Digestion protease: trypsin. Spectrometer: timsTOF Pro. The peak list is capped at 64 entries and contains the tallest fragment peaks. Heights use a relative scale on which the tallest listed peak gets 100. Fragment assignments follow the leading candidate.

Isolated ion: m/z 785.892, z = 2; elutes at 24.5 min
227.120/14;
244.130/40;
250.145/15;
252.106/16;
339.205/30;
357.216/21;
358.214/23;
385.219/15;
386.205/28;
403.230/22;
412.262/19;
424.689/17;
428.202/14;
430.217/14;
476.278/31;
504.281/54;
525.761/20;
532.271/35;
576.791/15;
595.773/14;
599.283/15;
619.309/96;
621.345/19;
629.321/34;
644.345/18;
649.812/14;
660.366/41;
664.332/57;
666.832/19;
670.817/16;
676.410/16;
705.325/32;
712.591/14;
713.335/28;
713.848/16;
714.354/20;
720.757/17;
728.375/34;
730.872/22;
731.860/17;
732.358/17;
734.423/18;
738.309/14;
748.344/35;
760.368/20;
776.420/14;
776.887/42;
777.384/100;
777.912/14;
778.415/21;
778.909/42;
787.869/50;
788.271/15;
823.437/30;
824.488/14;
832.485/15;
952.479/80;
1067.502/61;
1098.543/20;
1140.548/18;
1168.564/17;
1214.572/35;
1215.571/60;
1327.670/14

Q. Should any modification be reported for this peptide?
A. No, none.

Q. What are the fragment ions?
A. 403.230 (y3), 532.271 (y4), 660.366 (y5), 823.437 (y6), 952.479 (y7), 1067.502 (y8), 1214.572 (y9), 1327.670 (y10), 664.332 (y10 2+), 728.375 (y11 2+), 244.130 (b2), 357.216 (b3), 504.281 (b4), 619.309 (b5), 748.344 (b6), 1168.564 (b9), 385.219 (y3-H2O), 386.205 (y3-NH3), 599.283 (y9-NH3 2+), 339.205 (b3-H2O), 776.887 (p-H2O 2+), 777.384 (p-NH3 2+)

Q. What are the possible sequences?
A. DKLFDEYKEQQK 99%

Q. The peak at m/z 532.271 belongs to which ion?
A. m/z 532.271: y4, the last 4 residues (EQQK), charge 1+.

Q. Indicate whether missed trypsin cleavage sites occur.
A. Missed cleavage count: 2; located after K2 and K8.

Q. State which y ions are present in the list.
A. y3, y4, y5, y6, y7, y8, y9, y10 and y11.